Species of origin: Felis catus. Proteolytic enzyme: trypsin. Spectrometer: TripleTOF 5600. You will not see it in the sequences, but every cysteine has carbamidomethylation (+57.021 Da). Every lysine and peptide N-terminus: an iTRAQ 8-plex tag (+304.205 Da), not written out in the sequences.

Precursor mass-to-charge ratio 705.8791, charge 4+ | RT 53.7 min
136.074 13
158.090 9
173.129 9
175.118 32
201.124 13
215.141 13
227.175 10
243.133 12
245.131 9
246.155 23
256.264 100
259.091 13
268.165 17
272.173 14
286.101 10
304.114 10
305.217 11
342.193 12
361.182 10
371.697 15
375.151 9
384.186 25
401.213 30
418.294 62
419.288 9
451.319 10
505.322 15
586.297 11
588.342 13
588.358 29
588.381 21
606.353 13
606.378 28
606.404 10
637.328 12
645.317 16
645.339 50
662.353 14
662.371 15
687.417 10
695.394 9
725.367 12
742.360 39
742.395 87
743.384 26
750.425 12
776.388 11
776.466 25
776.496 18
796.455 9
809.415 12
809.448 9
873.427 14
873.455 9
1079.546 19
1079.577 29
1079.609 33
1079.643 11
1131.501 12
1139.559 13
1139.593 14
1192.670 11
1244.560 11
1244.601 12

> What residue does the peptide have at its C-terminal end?
Arginine [R].

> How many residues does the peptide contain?
A total of 23 residues.

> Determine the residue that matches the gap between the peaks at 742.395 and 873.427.
Gap of 131.032 observed, consistent with residue mass 131.040 for methionine (M).

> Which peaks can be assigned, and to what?
175.118 (y1), 401.213 (y3), 645.339 (y5), 742.395 (y6), 371.697 (y6++), 873.427 (y7), 1131.501 (y9), 1244.601 (y10), 418.294 (b1), 505.322 (b2), 606.378 (b3), 776.496 (b5), 1079.577 (b8), 1192.670 (b9), 158.090 (y1-NH3), 384.186 (y3-NH3), 725.367 (y6-NH3), 588.358 (b3-H2O), 173.129 (int. TV-CO), 201.124 (int. TV), 215.141 (int. LE-CO), 227.175 (int. IL), 243.133 (int. LE), 259.091 (int. EE), 286.101 (int. STD-H2O), 304.114 (int. STD), 375.151 (int. ASTD)

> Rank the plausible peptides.
LSTVASTDILATVLEEMPPFPER
ID confidence: 0.99

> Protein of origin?
AP-2 complex subunit alpha (AP2A2, A0ABI7W4J1), residues 585 to 607.

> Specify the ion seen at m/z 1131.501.
m/z 1131.501 is due to y9, that is, the last 9 residues (EEMPPFPER), charge 1+.

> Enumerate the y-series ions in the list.
y1, y3, y5, y6, y7, y9 and y10.